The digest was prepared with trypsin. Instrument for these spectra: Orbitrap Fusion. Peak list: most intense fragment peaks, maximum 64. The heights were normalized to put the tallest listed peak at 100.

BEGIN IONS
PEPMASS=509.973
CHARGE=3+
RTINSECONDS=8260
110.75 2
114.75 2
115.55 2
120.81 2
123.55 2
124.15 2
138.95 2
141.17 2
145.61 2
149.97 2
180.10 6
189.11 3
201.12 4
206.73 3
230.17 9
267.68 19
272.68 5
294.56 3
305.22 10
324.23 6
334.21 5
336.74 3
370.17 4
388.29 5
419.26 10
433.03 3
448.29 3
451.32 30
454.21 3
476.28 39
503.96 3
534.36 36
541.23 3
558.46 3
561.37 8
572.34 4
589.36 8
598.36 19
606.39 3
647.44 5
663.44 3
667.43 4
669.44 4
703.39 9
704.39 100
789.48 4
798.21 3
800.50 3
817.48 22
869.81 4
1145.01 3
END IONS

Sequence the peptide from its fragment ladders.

The neutral mass calculated from the precursor m/z 509.973 and charge 3+ is 1526.897 Da.

b ions in order from the N-terminus, measured from a proton (1.007):
b1 419.26: +418.25 = N with the terminal +304.21
b2 476.28: +57.02 = G
b3 589.36: +113.08 = L/I
b4 704.39: +115.03 = D
b5 817.48: +113.09 = L/I
Delta mass, final b ion to full peptide (MH+ minus water): 692.41 = a gap of unknown composition

These singly charged ions give only part of the sequence: (tmtpro)-NGLDL[gap 692.41]. Mass does not tell L from I, so L stands for either.

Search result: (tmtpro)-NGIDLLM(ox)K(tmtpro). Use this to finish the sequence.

692.41: LM(ox)K(tmtpro), 692.422 by calculation
Total: 1526.899 Da calculated, 1526.897 Da from the precursor.

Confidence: firm
Ion assignments:
451.32 → y1+
598.36 → y2+
419.26 → b1+
476.28 → b2+
589.36 → b3+
704.39 → b4+
817.48 → b5+
534.36 → y2-CH4SO+
647.44 → y3-CH4SO+
572.34 → b3-NH3+
448.29 → a2+
561.37 → a3+
789.48 → a5+
305.22 → cleaved tag